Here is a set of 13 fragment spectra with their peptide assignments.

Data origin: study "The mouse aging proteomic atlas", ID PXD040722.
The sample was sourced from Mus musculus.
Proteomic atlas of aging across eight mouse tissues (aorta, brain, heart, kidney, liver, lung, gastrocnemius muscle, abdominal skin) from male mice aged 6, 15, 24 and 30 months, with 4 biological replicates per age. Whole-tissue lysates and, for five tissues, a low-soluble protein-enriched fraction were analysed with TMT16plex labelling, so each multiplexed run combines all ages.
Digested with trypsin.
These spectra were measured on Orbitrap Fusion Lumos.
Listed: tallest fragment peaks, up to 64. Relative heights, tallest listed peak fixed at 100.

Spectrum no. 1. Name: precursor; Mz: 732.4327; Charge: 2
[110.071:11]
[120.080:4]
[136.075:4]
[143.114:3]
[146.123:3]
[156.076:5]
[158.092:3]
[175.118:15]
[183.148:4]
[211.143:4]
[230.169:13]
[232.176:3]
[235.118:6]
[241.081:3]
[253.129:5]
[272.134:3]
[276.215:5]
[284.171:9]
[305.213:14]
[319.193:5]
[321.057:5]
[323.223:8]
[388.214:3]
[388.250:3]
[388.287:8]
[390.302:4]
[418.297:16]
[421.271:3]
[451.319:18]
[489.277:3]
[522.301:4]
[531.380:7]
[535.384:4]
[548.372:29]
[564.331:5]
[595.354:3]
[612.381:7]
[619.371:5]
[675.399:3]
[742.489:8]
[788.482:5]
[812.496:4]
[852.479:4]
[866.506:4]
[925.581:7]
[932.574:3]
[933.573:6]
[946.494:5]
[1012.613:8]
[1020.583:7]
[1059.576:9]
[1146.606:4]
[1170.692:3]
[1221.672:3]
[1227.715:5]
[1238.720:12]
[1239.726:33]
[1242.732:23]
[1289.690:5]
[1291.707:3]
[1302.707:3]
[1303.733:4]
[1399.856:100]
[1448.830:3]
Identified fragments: 158.092 y(1)-NH3; 175.118 y(1); 272.134 y(2)-NH3; 305.213 tag ion; 595.354 y(5)-NH3; 612.381 y(5); 675.399 b(4)-CH4SO; 788.482 b(5)-CH4SO; 812.496 y(7); 852.479 b(5); 925.581 y(8); 1012.613 y(9)
Candidate: [TMTpro]-M[Oxidation]SLSLPLINR
Est. probability: 0.90
Matched intensity: 14%
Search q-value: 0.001
Neutral mass: 1462.851 Da

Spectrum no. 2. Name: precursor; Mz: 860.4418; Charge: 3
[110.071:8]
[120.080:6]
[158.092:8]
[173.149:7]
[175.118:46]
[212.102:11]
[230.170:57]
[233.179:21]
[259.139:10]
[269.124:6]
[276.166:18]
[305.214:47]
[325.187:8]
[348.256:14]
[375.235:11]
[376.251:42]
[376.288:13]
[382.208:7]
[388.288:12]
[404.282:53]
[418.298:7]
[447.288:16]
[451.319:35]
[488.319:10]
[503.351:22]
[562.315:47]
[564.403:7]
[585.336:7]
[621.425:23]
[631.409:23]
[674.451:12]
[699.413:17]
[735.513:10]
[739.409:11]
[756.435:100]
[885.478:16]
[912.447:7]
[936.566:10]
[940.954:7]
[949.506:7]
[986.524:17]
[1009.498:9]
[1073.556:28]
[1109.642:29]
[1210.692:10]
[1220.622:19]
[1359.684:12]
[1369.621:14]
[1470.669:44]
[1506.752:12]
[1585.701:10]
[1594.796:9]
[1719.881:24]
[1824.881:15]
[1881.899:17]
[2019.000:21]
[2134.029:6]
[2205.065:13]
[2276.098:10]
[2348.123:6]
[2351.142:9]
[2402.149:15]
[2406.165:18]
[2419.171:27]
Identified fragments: 120.080 Imm-F; 158.092 y(1)-NH3; 175.118 y(1); 212.102 PN internal; 259.139 y(2)-NH3; 269.124 GPN internal; 276.166 y(2); 305.214 tag ion; 325.187 PNL internal; 348.256 a(1); 375.235 y(3); 376.251 b(1); 382.208 GPNL internal; 447.288 b(2); 488.319 y(4); 562.315 b(3); 585.336 y(5)-NH3; 699.413 y(6); 739.409 y(7)-NH3; 756.435 y(7); 885.478 y(8); 912.447 b(11)^2+; 940.954 b(12)^2+; 986.524 y(9); 1009.498 y(15)^2+; 1073.556 y(10); 1109.642 b(5); 1210.692 b(6); 1220.622 y(11); 1359.684 b(7); 1369.621 y(12); 1470.669 y(13); 1506.752 b(8); 1585.701 y(14); 2205.065 b(15)
Candidate: [+304.2071]-AADK[+304.2071]DTC[+45.9877]FSTEGPNLVTR
Est. probability: 0.90
Neutral mass: 2578.304 Da

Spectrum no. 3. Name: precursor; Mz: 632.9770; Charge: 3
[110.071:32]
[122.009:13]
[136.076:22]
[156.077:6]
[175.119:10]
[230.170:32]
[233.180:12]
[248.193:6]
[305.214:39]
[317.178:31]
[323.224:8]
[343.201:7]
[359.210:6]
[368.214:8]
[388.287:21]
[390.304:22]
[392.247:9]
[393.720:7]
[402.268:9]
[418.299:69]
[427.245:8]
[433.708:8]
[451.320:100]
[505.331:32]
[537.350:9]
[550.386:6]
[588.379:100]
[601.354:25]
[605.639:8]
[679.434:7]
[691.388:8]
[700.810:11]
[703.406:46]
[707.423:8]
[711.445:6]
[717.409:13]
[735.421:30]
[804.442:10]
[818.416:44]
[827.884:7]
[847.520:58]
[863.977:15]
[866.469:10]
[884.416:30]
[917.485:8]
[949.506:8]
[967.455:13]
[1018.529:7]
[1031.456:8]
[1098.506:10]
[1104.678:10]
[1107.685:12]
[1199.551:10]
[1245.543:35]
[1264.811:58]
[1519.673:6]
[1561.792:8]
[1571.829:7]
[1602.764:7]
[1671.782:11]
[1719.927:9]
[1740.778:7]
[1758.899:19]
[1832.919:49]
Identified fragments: 110.071 Imm-H; 136.076 Imm-Y; 305.214 tag ion; 343.201 y(3)-H2O^2+; 392.247 b(1); 451.320 y(1); 505.331 b(2); 588.379 y(2); 703.406 y(3); 707.423 a(4); 717.409 b(4)-H2O; 735.421 b(4); 866.469 y(4); 884.416 b(5); 949.506 y(5)-CH4SO; 967.455 b(6)-CH4SO; 1031.456 b(6); 1098.506 y(6)-CH4SO; 1199.551 y(7)-CH4SO; 1245.543 y(7)-H2O
Candidate: [+304.2071]-SLETC[+45.9877]M[+15.9949]YDHK[+304.2071]
Est. probability: 0.90
Neutral mass: 1895.909 Da

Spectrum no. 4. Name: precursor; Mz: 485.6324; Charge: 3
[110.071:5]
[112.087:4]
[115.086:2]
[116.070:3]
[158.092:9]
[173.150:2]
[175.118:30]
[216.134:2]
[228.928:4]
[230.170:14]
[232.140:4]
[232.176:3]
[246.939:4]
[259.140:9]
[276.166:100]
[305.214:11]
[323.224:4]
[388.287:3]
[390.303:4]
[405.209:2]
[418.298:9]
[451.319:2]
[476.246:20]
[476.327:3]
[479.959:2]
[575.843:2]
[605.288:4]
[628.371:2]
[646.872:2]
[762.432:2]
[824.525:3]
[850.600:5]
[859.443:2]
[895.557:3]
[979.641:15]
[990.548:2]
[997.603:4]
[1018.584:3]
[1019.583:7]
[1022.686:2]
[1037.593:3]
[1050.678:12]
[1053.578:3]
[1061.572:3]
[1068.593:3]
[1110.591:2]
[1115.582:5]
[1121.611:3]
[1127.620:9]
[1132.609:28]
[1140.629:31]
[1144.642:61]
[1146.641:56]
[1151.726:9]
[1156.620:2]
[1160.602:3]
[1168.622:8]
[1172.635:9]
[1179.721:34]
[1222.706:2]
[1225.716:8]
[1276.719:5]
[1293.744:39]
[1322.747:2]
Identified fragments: 112.087 Imm-R-NH3; 158.092 y(1)-NH3; 175.118 y(1); 259.140 y(2)-NH3; 276.166 y(2); 305.214 tag ion; 390.303 a(1); 405.209 y(3); 418.298 b(1); 476.246 y(4); 479.959 precursor-NH3^3+; 605.288 y(5); 762.432 K[TMTpro]EAE internal; 850.600 b(2); 979.641 b(3); 1019.583 y(6)-H2O; 1022.686 a(4); 1037.593 y(6); 1050.678 b(4); 1151.726 a(5); 1179.721 b(5)
Candidate: [TMTpro]-LK[TMTpro]EAETR
Est. probability: 0.99
Matched intensity: 45%
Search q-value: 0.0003
Neutral mass: 1453.875 Da

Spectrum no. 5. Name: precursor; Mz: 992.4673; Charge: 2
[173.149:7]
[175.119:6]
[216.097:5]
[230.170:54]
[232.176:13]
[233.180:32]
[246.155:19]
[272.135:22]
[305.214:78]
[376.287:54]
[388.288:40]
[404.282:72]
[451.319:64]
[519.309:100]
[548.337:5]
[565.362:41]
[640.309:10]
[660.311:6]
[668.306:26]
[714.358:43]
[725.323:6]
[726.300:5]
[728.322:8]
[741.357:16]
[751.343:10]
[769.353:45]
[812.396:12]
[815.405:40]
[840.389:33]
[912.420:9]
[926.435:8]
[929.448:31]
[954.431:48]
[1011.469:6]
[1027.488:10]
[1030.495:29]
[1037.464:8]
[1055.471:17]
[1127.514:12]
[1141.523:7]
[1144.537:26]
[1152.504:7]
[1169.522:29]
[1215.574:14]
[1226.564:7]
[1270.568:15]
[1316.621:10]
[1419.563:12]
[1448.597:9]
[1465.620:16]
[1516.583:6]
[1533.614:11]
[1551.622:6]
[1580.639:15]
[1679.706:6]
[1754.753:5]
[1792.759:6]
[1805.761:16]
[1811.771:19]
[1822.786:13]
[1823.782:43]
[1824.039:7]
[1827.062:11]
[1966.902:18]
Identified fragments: 216.097 NT internal; 305.214 tag ion; 376.287 a(1); 404.282 b(1); 451.319 y(1); 519.309 b(2); 548.337 y(2)-NH3; 565.362 y(2); 640.309 a(3); 668.306 b(3); 714.358 y(3); 741.357 a(4); 751.343 b(4)-H2O; 769.353 b(4); 812.396 a(5); 815.405 y(4); 840.389 b(5); 912.420 y(5)-NH3; 926.435 a(6); 929.448 y(5); 954.431 b(6); 1027.488 a(7); 1030.495 y(6); 1037.464 b(7)-H2O; 1055.471 b(7); 1127.514 y(7)-NH3; 1141.523 a(8); 1144.537 y(7); 1152.504 b(8)-NH3; 1169.522 b(8); 1215.574 y(8); 1270.568 b(9); 1316.621 y(9); 1419.563 b(10); 1448.597 y(10)-NH3; 1465.620 y(10); 1516.583 b(11)-NH3; 1533.614 b(11); 1580.639 y(11)
Candidate: [+304.2071]-VDC[+45.9877]TANTNTC[+45.9877]NK[+304.2071]
Est. probability: 0.90
Neutral mass: 1982.920 Da

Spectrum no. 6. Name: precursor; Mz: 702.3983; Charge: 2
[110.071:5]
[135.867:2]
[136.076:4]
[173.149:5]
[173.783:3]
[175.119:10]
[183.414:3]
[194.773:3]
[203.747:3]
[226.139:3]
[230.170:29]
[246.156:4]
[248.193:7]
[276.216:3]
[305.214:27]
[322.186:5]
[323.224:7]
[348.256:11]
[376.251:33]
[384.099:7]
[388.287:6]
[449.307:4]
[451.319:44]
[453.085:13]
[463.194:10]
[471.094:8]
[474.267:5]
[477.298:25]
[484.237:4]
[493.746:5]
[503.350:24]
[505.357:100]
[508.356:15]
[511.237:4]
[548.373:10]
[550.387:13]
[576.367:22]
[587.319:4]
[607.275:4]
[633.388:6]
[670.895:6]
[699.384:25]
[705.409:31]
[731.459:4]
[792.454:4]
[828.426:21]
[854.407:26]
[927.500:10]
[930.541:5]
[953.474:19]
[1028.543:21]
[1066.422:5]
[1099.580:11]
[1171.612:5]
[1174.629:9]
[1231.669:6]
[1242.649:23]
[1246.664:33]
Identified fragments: 305.214 tag ion; 348.256 a(1); 376.251 b(1); 449.307 a(2); 451.319 y(1); 477.298 b(2); 548.373 a(3); 550.387 y(2); 576.367 b(3); 699.384 y(3); 705.409 b(4); 828.426 y(4); 854.407 b(5); 927.500 y(5); 953.474 b(6); 1028.543 y(6)
Candidate: [+304.2071]-ATVEC[+45.9877]VK[+304.2071]
Est. probability: 0.90
Neutral mass: 1402.782 Da

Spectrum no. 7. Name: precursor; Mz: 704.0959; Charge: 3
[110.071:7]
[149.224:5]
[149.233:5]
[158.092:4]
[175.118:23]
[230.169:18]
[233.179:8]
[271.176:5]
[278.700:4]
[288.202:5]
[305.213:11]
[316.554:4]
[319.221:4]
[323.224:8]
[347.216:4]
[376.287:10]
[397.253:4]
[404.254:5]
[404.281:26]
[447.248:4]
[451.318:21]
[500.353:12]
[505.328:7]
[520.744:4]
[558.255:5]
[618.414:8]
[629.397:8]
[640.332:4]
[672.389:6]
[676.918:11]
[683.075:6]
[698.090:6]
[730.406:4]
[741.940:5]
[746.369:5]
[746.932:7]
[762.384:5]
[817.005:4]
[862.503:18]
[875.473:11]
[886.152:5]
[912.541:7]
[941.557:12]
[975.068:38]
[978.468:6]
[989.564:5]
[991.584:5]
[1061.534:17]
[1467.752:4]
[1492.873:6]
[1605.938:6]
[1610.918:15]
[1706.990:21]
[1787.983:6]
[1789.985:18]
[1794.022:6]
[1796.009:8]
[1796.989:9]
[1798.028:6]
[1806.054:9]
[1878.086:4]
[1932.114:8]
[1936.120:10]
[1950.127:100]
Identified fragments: 158.092 y(1)-NH3; 175.118 y(1); 271.176 y(2)-NH3; 288.202 y(2); 305.213 tag ion; 376.287 a(1); 404.281 b(1); 500.353 y(4); 505.328 b(2); 618.414 b(3); 629.397 y(5); 676.918 b(7)^2+; 698.090 precursor-H2O^3+; 746.932 y(10)^2+; 862.503 b(10)^2+; 1605.938 y(11); 1610.918 b(9); 1706.990 y(12); 1806.054 b(11)-NH3
Candidate: [TMTpro]-VTLSSQK[TMTpro]EELVLR
Est. probability: 0.99
Matched intensity: 32%
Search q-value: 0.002
Neutral mass: 2109.266 Da

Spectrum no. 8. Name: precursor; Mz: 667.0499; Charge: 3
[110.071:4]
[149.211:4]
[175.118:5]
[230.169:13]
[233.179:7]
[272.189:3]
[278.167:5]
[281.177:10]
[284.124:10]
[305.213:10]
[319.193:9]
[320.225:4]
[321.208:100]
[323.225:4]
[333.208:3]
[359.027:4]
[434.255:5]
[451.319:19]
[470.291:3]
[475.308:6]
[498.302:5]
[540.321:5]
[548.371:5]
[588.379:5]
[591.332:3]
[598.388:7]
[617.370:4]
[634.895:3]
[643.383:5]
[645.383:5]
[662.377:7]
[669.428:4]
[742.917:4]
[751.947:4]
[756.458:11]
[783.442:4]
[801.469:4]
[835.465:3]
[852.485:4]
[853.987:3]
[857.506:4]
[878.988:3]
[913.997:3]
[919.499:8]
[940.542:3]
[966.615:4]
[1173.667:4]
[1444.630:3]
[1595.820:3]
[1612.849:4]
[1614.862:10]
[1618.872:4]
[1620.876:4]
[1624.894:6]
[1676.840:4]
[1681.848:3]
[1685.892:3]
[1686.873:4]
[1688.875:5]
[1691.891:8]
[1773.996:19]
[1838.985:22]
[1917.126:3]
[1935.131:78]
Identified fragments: 305.213 tag ion; 434.255 b(1); 451.319 y(1); 498.302 b(3)^2+; 598.388 y(2); 669.428 y(3); 756.458 y(4); 783.442 y(8)^2+; 857.506 y(5); 940.542 y(6)-CH4SO
Candidate: [TMTpro]-EK[TMTpro]EM[Oxidation]TSAFK[TMTpro]
Est. probability: 0.90
Matched intensity: 13%
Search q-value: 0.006
Neutral mass: 1998.128 Da

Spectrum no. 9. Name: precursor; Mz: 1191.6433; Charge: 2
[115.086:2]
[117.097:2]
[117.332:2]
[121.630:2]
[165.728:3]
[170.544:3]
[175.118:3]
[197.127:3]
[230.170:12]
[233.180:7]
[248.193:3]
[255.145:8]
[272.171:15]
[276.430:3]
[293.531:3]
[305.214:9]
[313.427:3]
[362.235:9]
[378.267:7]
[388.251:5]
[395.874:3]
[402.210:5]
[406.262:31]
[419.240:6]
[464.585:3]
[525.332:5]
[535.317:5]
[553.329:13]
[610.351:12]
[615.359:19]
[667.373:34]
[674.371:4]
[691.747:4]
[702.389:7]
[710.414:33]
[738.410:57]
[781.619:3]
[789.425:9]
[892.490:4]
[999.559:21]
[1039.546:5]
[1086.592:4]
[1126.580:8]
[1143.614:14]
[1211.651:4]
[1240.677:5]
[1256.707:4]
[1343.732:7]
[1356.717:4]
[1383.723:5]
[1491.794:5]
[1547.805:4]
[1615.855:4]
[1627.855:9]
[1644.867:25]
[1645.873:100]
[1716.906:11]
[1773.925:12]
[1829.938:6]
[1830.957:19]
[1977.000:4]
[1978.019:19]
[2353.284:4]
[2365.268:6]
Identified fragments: 175.118 y(1); 197.127 PV internal; 255.145 y(2)-NH3; 272.171 y(2); 305.214 tag ion; 378.267 a(1); 402.210 y(3)-NH3; 406.262 b(1); 419.240 y(3); 525.332 a(2); 535.317 b(2)-H2O; 553.329 b(2); 610.351 b(3); 615.359 y(5); 667.373 b(4); 702.389 y(6); 710.414 a(5); 738.410 b(5); 789.425 y(7); 892.490 b(7); 999.559 y(9); 1039.546 b(8); 1086.592 y(10); 1126.580 b(9); 1143.614 y(11); 1256.707 y(12); 1343.732 y(13); 1383.723 b(12); 1547.805 y(15); 1627.855 y(16)-NH3; 1644.867 y(16); 1829.938 y(19); 1977.000 y(20)
Candidate: [TMTpro]-TFGGAPGFSLGSPLSSPVFPR
Est. probability: 0.99
Matched intensity: 60%
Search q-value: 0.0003
Neutral mass: 2381.272 Da

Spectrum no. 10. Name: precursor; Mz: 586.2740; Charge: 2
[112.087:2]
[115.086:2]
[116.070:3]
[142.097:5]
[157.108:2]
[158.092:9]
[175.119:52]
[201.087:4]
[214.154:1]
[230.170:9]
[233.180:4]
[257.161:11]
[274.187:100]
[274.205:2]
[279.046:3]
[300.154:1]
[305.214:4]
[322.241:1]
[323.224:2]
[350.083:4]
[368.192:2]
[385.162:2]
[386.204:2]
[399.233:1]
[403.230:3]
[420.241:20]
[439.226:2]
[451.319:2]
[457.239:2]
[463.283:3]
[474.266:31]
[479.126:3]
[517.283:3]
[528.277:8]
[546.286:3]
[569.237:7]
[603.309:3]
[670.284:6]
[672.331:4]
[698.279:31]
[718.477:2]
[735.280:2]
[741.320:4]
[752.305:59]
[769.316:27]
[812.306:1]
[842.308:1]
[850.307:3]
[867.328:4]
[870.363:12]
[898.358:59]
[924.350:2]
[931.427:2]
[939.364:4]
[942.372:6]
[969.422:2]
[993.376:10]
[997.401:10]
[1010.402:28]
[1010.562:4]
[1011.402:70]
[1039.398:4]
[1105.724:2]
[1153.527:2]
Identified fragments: 112.087 Imm-R-NH3; 157.108 y(1)-H2O; 158.092 y(1)-NH3; 175.119 y(1); 201.087 EA internal; 257.161 y(2)-NH3; 274.187 y(2); 279.046 C[+45.9877]E internal; 300.154 AEV internal; 305.214 tag ion; 350.083 C[+45.9877]EA internal; 386.204 y(3)-NH3; 403.230 y(3); 420.241 b(1); 457.239 y(4)-NH3; 474.266 y(4); 479.126 C[+45.9877]EAE internal; 569.237 b(2); 603.309 y(5); 670.284 a(3); 698.279 b(3); 735.280 y(6)-NH3; 741.320 a(4); 752.305 y(6); 769.316 b(4); 870.363 a(5); 898.358 b(5)
Candidate: [+304.2071]-DC[+45.9877]EAEVR
Est. probability: 0.90
Neutral mass: 1170.533 Da

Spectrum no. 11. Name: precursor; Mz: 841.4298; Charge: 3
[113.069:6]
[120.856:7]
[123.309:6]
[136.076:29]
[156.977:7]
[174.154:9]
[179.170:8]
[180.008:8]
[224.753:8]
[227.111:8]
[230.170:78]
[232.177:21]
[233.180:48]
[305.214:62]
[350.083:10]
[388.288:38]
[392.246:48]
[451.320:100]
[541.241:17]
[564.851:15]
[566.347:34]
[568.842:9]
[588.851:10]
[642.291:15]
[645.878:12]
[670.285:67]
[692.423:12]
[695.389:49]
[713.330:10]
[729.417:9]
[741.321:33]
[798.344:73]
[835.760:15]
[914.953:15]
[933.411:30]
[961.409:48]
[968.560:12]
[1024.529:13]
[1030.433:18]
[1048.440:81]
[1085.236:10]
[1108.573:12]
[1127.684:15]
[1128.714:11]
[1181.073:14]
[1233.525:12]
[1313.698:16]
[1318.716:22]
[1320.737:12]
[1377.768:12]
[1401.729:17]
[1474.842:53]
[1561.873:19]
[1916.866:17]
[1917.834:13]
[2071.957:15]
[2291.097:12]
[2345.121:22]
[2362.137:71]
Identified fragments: 136.076 Imm-Y; 305.214 tag ion; 350.083 C[+45.9877]EA internal; 392.246 b(1); 451.320 y(1); 541.241 b(2); 566.347 y(2); 642.291 a(3); 645.878 y(5)^2+; 670.285 b(3); 695.389 y(3); 713.330 a(4); 741.321 b(4); 798.344 b(5); 835.760 precursor-NH3^3+; 933.411 a(6); 961.409 b(6); 1024.529 PSYK[+304.2071]ED internal; 1030.433 b(7)-H2O; 1048.440 b(7); 1127.684 y(4); 1474.842 y(7); 1561.873 y(8); 2071.957 b(13)
Candidate: [+304.2071]-SC[+45.9877]EAGYSPSYK[+304.2071]EDK[+304.2071]
Est. probability: 0.90
Neutral mass: 2521.268 Da

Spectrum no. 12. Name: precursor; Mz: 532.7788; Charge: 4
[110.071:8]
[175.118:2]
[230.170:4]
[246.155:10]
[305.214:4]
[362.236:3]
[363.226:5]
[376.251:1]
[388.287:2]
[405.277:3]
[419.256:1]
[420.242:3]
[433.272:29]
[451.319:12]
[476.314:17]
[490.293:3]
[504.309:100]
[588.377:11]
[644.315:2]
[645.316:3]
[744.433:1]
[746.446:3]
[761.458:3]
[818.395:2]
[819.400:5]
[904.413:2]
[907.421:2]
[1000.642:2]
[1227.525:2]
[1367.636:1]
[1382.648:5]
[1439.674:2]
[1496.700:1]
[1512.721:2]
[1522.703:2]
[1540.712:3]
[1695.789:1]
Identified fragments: 110.071 Imm-H; 305.214 tag ion; 376.251 b(1); 451.319 y(1); 588.377 y(2); 744.433 b(4)-NH3; 746.446 y(4); 761.458 b(4); 1367.636 y(9); 1382.648 b(9); 1439.674 b(10); 1512.721 a(11); 1522.703 b(11)-H2O; 1540.712 b(11)
Candidate: [+304.2071]-ATQRPPYC[+45.9877]DGTHK[+304.2071]
Est. probability: 0.90
Neutral mass: 2127.086 Da

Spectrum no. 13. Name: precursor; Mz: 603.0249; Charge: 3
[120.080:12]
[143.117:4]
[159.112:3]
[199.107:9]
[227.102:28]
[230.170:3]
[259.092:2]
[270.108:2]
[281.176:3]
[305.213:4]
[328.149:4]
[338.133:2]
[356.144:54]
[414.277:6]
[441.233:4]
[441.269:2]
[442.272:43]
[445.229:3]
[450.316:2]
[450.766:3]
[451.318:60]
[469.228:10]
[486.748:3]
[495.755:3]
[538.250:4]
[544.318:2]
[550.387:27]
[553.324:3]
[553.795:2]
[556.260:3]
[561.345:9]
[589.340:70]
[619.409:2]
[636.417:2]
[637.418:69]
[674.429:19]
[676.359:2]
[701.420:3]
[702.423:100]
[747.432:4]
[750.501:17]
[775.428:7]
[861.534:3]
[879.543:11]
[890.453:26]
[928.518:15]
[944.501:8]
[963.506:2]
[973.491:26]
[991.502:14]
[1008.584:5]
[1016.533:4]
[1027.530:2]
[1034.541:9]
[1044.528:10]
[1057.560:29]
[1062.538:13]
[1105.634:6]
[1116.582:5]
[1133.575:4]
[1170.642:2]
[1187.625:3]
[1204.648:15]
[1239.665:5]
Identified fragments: 120.080 Imm-F; 199.107 PE-CO internal; 227.102 PE internal; 259.092 EE internal; 305.213 tag ion; 338.133 PEE-H2O internal; 356.144 PEE internal; 414.277 a(1); 442.272 b(1); 451.318 y(1); 469.228 LPEE internal; 544.318 y(7)-H2O^2+; 550.387 y(2); 553.324 y(7)^2+; 556.260 PEEIS internal; 561.345 a(2); 589.340 b(2); 619.409 y(3)-H2O; 637.418 y(3); 674.429 a(3); 702.423 b(3); 750.501 y(4); 861.534 y(5)-H2O; 879.543 y(5); 928.518 b(5); 1008.584 y(6); 1057.560 b(6); 1105.634 y(7); 1170.642 b(7); 1239.665 b(8)-H2O
Candidate: [TMTpro]-HFLPEEISVK[TMTpro]
Est. probability: 0.99
Matched intensity: 75%
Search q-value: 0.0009
Neutral mass: 1806.053 Da